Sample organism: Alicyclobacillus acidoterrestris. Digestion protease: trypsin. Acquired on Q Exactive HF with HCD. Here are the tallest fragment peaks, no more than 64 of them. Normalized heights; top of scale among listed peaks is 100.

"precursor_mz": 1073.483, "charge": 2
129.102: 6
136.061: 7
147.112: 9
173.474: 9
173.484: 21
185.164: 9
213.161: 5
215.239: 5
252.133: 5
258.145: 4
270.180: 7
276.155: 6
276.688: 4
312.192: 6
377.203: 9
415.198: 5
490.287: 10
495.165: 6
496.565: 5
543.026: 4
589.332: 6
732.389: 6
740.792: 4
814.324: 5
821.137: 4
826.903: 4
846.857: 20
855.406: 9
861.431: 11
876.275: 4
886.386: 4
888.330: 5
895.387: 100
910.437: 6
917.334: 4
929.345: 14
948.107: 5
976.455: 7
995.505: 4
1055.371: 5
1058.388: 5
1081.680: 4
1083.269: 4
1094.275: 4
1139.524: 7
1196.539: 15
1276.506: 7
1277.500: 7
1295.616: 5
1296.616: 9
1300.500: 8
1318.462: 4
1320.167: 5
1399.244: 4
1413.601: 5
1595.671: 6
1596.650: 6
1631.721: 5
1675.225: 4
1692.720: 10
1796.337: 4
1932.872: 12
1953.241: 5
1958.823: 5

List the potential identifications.
LVGSPPGY(+79.97)VGYDEGGQLTEK [0.90]

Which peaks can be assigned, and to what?
y1-H2O = 129.102; y1 = 147.112; a2 = 185.164; b2 = 213.161; internal PPG = 252.133; y2-H2O = 258.145; b3 = 270.180; y2 = 276.155; y3 = 377.203; y4 = 490.287; internal PPGY(+79.97) = 495.165; y7 = 732.389; y15++ = 846.857; y8 = 861.431; y16-H2O++ = 886.386; y16++ = 895.387; y9 = 976.455; y10 = 1139.524; y11 = 1196.539; y12 = 1295.616; y14 = 1595.671; y15 = 1692.720

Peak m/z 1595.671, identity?
For m/z 1595.671, the assignment is y14: the last 14 residues (GYVGYDEGGQLTEK), charge 1+.